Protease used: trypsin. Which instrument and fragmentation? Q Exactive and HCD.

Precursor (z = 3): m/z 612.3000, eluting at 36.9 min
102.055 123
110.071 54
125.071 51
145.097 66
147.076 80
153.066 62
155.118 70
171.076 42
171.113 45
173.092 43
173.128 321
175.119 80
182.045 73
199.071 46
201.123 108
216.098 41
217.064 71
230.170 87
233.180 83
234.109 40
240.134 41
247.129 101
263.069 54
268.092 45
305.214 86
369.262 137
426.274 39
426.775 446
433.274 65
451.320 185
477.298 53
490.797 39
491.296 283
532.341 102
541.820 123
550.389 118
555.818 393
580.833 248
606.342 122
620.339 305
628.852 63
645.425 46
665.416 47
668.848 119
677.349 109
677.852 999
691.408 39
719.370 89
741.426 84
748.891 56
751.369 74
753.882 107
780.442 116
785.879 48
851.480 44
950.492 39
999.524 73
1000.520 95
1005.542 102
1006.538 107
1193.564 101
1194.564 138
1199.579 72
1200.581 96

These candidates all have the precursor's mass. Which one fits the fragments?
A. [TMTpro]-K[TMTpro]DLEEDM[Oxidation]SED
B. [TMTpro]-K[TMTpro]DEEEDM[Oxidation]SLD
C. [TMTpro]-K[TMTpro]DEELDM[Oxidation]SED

Best fit: B
The number of matched b and y ions is 2 for A, 8 for B and 4 for C.

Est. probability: 99%
Identified fragments: imm(E) (102.055) | y2 (247.129) | cleaved tag (305.214) | b1²⁺ (369.262) | b2²⁺ (426.775) | b3²⁺ (491.296) | b4²⁺ (555.818) | b5²⁺ (620.339) | b6-H2O²⁺ (668.848) | b6²⁺ (677.852) | b7²⁺ (751.369) | b8-H2O²⁺ (785.879)